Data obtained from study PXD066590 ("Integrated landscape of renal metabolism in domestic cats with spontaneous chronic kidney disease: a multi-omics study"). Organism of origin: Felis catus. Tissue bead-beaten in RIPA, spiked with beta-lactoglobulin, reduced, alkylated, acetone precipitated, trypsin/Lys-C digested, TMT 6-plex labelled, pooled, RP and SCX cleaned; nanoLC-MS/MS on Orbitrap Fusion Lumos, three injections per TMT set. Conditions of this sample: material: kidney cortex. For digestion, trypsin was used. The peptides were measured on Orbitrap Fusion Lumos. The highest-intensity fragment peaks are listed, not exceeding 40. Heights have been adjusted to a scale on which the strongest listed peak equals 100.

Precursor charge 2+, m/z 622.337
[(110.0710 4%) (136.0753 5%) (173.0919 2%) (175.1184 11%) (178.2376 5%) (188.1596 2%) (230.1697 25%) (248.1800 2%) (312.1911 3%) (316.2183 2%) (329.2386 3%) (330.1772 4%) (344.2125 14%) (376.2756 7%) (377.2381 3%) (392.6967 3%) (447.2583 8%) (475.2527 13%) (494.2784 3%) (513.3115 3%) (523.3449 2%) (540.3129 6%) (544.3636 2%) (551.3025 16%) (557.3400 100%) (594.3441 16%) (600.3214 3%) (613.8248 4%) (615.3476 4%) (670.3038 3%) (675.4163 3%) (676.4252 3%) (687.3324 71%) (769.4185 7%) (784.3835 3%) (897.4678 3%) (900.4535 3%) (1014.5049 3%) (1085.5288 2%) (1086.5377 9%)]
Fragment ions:
m/z 175.1184: y1+ +R
m/z 557.3400: y5+
m/z 769.4185: y7+ +PD
m/z 900.4535: y8+ +M
m/z 344.2125: b1+ +[TMT6plex]-N
m/z 475.2527: b2+ +M
m/z 687.3324: b4+ +PD
m/z 784.3835: b5+ +P
m/z 897.4678: b6+ +I
m/z 330.1772: y3-NH3+
m/z 540.3129: y5-NH3+
m/z 670.3038: b4-NH3+
m/z 316.2183: a1+
m/z 447.2583: a2+
m/z 613.8248: precursor-NH3++
m/z 173.0919: TA internal
m/z 312.1911: PIT internal
m/z 230.1697: intact tag
Best match: [TMT6plex]-NMPDPITAR
Estimated confidence: secure, 99%
Competing matches: none
Modifications: a TMT 6/10/11-plex tag on the N-terminus
Molecular formula: C50[13C]4H91N14[15N]O16S
Monoisotopic mass: 1242.6593 Da
Bond coverage: 6 of 8
Protein's organism: Felis catus
Residues whose order the peaks leave open: P3-D4, T7-A8